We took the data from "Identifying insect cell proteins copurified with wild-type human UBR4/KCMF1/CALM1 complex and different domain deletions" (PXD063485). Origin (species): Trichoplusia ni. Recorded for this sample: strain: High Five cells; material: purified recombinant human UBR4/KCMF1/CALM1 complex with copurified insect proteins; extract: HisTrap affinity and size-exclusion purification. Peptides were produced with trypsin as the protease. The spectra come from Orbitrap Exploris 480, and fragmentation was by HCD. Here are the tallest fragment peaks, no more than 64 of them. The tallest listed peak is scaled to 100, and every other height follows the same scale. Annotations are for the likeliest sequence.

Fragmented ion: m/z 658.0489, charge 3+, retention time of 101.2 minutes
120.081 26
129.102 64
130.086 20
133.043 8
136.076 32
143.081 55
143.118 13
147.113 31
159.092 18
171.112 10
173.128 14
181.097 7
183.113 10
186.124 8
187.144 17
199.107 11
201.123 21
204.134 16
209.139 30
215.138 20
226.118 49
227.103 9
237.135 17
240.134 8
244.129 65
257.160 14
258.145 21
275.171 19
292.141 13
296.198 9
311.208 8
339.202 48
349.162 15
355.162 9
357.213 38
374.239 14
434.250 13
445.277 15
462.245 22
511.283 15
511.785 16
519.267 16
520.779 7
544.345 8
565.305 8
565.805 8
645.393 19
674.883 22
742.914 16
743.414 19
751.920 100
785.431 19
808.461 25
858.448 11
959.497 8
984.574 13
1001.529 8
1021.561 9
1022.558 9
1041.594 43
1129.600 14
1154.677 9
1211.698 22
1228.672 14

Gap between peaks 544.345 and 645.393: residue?
That is a gap of 101.048, so it matches threonine (T) (residue mass 101.048).

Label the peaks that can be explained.
147.113 = y_1 +K, 275.171 = y_2 +Q, 374.239 = y_3 +V, 445.277 = y_4 +A, 544.345 = y_5 +V, 645.393 = y_6 +T, 984.574 = y_9 +PEI, 1041.594 = y_10 +G, 1154.677 = y_11 +I, 1211.698 = y_12 +G, 674.883 = y_13^2+ +H, 751.920 = y_15^2+ +PG, 808.461 = y_16^2+ +I, 143.081 = b_1 +(carb)-V, 244.129 = b_2 +T, 357.213 = b_3 +L, 129.102 = y_1-H2O, 130.086 = y_1-NH3, 257.160 = y_2-H2O, 258.145 = y_2-NH3, 742.914 = y_15-H2O^2+, 226.118 = b_2-H2O, 339.202 = b_3-H2O, 743.414 = b_7-H2O, 143.118 = int GI-CO, 171.112 = int GI, 173.128 = int TV-CO, 183.113 = int TV-H2O, 187.144 = int TL-CO, 199.107 = int PE-CO, 201.123 = int TV, 215.138 = int TL, 227.103 = int PE, 292.141 = int PGH, 349.162 = int PGHG, 462.245 = int PGHGI, 519.267 = int PGHGIG

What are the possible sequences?
  (carb)-VTLIPGHGIGPEITVAVQK [fairly high, 90%]

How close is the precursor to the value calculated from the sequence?
Using the theoretical m/z of 658.0457, one obtains an error of +4.8 ppm.

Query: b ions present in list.
b1, b2 and b3.